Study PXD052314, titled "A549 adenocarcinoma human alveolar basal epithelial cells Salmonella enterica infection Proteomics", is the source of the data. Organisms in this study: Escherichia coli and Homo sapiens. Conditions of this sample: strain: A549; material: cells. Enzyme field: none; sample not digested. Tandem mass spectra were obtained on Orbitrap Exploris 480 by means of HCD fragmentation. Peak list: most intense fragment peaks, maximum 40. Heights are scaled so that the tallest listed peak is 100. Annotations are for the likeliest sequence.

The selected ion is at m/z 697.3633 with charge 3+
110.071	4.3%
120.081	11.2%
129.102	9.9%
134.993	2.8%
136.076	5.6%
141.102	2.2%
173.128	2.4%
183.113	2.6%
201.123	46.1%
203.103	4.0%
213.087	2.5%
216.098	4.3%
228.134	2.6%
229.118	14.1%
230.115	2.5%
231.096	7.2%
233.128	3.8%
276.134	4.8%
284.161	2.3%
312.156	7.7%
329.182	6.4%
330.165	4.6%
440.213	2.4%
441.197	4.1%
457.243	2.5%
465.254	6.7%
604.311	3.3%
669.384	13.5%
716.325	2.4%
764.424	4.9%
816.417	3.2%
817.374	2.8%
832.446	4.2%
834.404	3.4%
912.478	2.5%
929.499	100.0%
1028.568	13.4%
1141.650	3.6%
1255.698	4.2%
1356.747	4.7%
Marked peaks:
mz,ion
669.384,y5
832.446,y6
929.499,y7
465.254,y7++
1028.568,y8
1141.650,y9
1255.698,y10
1356.747,y11
229.118,b2
330.165,b3
912.478,y7-NH3
312.156,b3-H2O
441.197,b4-H2O
716.325,b6-H2O
817.374,b7-H2O
201.123,a2
203.103,TE-CO internal
213.087,TE-H2O internal
216.098,TN internal
228.134,NL internal
230.115,QT internal
231.096,TE internal
276.134,FQ internal
329.182,TNL internal
457.243,QTNL internal
764.424,PYPRIH internal
110.071,imm H
120.081,imm F
136.076,imm Y
Top hit: DLTEFQTNLVPYPRIHF
P(correct): 99%
Molecular formula: C98H144N24O27
Calculated mass: 2089.0633 Da
Precursor error: +2.3 ppm
Explained intensity: 89%
Bonds covered: 9 of 16
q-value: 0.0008
Precursor neutral mass: 2089.068 Da